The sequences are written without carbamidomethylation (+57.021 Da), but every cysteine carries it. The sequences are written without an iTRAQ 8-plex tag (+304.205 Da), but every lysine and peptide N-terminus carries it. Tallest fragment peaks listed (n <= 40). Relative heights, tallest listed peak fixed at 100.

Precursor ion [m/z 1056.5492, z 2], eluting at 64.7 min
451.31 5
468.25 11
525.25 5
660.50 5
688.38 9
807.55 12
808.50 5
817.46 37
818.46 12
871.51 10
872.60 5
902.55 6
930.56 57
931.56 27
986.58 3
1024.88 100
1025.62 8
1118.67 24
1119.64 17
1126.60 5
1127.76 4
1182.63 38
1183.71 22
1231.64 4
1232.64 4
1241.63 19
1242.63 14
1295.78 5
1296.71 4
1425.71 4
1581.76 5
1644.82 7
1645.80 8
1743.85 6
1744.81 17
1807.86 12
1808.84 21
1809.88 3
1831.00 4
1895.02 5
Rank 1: YGYEIPVDM(+15.99)LCK
Probability correct: 0.99
PTMs: oxidation on M9
Precursor error: -2.6 ppm
Share of listed intensity explained: 55%
Source protein: Proteasome subunit alpha type-6 (Psma6, P60901)
Residues: 105-116
Neutral mass: 2111.084 Da
Fragment ions:
| m/z | ion |
|---|---|
| 451.31 | y1 |
| 468.25 | b1 |
| 525.25 | b2 |
| 660.50 | a3 |
| 688.38 | b3 |
| 817.46 | b4 |
| 818.46 | b4 iso1 |
| 871.51 | y4 |
| 872.60 | y4 iso1 |
| 902.55 | a5 |
| 930.56 | b5 |
| 931.56 | b5 iso1 |
| 986.58 | y5 |
| 1126.60 | b7 |
| 1182.63 | y7 |
| 1183.71 | y7 iso1 |
| 1241.63 | b8 |
| 1242.63 | b8 iso1 |
| 1295.78 | y8 |
| 1296.71 | y8 iso1 |
| 1644.82 | y11 |
| 1645.80 | y11 iso1 |

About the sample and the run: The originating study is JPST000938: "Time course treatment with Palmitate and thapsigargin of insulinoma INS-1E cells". organism=Rattus rattus. The protease here was trypsin. The instrument in this experiment was LTQ Orbitrap Velos; ions were fragmented by CID. Low-resolution MS/MS; allow 0.5 m/z on fragment masses.